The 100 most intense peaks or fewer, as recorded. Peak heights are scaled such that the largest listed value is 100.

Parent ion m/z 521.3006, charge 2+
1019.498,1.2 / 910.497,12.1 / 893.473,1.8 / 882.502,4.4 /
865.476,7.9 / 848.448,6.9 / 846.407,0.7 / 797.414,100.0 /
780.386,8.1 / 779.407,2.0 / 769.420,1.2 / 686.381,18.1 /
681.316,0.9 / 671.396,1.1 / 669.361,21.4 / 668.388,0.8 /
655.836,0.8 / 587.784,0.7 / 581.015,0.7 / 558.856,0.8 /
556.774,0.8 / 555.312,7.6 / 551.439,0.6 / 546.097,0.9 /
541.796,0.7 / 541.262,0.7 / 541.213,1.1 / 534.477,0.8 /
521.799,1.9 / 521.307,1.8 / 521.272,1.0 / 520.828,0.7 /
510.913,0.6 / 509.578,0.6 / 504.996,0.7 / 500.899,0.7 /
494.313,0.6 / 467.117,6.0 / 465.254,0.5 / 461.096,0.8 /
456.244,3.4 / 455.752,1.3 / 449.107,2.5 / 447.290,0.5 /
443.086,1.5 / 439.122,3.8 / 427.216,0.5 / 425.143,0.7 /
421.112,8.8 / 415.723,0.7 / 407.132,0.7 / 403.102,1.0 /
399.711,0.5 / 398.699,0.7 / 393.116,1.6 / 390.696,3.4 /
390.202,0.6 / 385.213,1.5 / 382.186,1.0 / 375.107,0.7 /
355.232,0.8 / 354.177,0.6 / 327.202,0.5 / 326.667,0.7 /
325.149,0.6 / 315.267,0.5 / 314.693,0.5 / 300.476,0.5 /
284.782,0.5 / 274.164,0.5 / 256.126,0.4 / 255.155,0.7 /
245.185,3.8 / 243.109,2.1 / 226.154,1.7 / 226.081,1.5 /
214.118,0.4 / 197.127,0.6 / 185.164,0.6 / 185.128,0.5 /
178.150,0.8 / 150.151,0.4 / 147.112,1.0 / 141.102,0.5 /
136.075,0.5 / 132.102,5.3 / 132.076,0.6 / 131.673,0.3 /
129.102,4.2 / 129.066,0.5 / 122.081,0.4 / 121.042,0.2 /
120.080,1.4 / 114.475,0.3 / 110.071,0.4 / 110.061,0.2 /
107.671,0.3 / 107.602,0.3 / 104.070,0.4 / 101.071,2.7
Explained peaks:
132.102 → y1 +L
245.185 → y2 +I
226.154 → b2 +KP
327.202 → b3 +T
456.244 → b4 +E
555.312 → b5 +V
669.361 → b6 +N
797.414 → b7 +Q
910.497 → b8 +I
455.752 → b8²⁺
355.232 → y3-H2O
326.667 → b6-NH3²⁺
779.407 → b7-H2O
780.386 → b7-NH3
390.202 → b7-H2O²⁺
390.696 → b7-NH3²⁺
893.473 → b8-NH3
769.420 → a7
882.502 → a8
214.118 → internal VN
243.109 → internal NQ
427.216 → internal PTEV
541.262 → internal PTEVN
101.071 → Q immonium
Candidate: KPTEVNQIL [almost certain]
Monoisotopic mass: 1040.5866 Da
Source protein: Bifunctional epoxide hydrolase 2 (EPHX2, P34913)
Protein positions: 530-538
Observed mass: 1040.587 Da

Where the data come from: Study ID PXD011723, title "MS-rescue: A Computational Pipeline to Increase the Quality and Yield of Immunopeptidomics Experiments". Taxon: Homo sapiens. Immunopeptidomics of the Jurkat T-cell leukemia line, in which HLA class I peptides were isolated after cell lysis with different detergents at concentrations above or below their critical micelle concentration. The data serve to test a computational pipeline that refines peptide-spectrum assignment using the HLA allele binding specificities of the cell line. Digestion protocol: none (no protease). Mass spectrometer used: Orbitrap Fusion Lumos.